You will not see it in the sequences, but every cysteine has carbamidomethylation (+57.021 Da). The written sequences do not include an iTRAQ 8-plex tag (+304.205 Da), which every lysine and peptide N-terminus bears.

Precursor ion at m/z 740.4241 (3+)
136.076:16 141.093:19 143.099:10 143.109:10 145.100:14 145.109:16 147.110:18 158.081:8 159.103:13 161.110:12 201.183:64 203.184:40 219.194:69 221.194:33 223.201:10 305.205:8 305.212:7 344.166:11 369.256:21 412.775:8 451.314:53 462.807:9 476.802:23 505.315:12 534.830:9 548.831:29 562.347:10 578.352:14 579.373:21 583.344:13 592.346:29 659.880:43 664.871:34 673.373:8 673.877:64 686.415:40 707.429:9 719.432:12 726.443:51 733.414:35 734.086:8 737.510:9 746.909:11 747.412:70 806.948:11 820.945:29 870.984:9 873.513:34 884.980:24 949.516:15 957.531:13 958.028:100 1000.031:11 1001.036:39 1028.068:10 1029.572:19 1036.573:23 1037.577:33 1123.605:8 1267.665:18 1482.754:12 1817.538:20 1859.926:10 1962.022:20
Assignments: 451.314 [y1 +K], 579.373 [y2 +Q], 726.443 [y3 +F], 873.513 [y4 +F], 1036.573 [y5 +Y], 1123.605 [y6 +S], 1267.665 [y8 +GS], 1482.754 [y10 +SQ], 737.510 [b1 +K], 369.256 [b1(2+)], 412.775 [b2(2+) +S], 476.802 [b3(2+) +Q], 505.315 [b4(2+) +G], 548.831 [b5(2+) +S], 592.346 [b6(2+) +S], 673.877 [b7(2+) +Y], 747.412 [b8(2+) +F], 820.945 [b9(2+) +F], 884.980 [b10(2+) +Q], 562.347 [y2-NH3], 583.344 [b6-H2O(2+)], 664.871 [b7-H2O(2+)], 136.076 [imm Y], 305.212 [intact tag]
Peptide matches:
- KSQGSSYFFQK | 99%
Calculated mass: 2218.2514 Da; Explained intensity: 42%; Precursor neutral mass: 2218.250 Da; Order taken from the database: none

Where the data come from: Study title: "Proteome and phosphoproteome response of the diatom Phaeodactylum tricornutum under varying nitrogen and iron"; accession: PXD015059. Sample source (organism): Phaeodactylum tricornutum. Experimental condition: material: cells; fraction: fraction 4. The mass spectrometer used for acquisition was LTQ Orbitrap Velos.